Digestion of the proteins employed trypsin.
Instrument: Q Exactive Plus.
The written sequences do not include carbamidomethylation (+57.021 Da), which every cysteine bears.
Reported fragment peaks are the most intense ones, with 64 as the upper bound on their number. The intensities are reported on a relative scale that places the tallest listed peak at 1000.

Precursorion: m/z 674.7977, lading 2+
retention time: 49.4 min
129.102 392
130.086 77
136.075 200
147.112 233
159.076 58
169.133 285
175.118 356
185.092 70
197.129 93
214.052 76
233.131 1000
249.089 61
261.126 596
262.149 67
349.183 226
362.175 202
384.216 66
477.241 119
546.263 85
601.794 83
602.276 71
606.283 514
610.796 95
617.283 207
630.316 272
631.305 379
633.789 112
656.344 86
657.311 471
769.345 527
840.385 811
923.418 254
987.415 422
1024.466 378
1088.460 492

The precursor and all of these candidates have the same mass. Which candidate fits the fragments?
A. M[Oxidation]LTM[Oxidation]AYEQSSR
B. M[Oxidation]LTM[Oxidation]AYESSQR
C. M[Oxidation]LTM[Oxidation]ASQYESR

(A)
Counting the matched b and y ions gives 11 for A, 9 for B and 8 for C.

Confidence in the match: 0.99
What each peak is:
y1: 175.118
y2: 262.149
y3: 349.183
y4: 477.241
y5: 606.283
y6: 769.345
y7: 840.385
y8: 987.415
y9: 1088.460
b2: 261.126
b3: 362.175
y8-CH4SO: 923.418
y9-CH4SO: 1024.466
b2-CH4SO: 197.129
a2: 233.131
internal TM[Oxidation]: 249.089
immonium Y: 136.075